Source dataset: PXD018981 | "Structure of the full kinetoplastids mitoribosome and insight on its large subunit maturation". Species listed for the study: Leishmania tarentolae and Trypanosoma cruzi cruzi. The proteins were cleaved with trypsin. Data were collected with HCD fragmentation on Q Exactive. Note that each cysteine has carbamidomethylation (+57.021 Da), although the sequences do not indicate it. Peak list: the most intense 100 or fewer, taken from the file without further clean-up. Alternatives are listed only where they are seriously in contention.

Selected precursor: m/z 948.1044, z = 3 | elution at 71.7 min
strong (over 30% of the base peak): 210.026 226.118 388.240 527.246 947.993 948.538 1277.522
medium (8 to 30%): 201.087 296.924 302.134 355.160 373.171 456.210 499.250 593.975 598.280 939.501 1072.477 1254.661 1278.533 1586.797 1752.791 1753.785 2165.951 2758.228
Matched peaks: 201.087 is internal AE, 226.118 is b3-H2O, 302.134 is internal TAE, 355.160 is b4-H2O, 373.171 is b4, 388.240 is y3, 456.210 is b5-H2O, 527.246 is b6-H2O, 598.280 is b7-H2O, 1072.477 is y10-H2O, 1277.522 is b13, 1278.533 is b13 iso1, 1752.791 is b18, 1753.785 is b18 iso1
First choice: ATAETAAGGYCHSPPPALPTATGCDGRR (confidence 60%)
Measured neutral mass: 2841.291 Da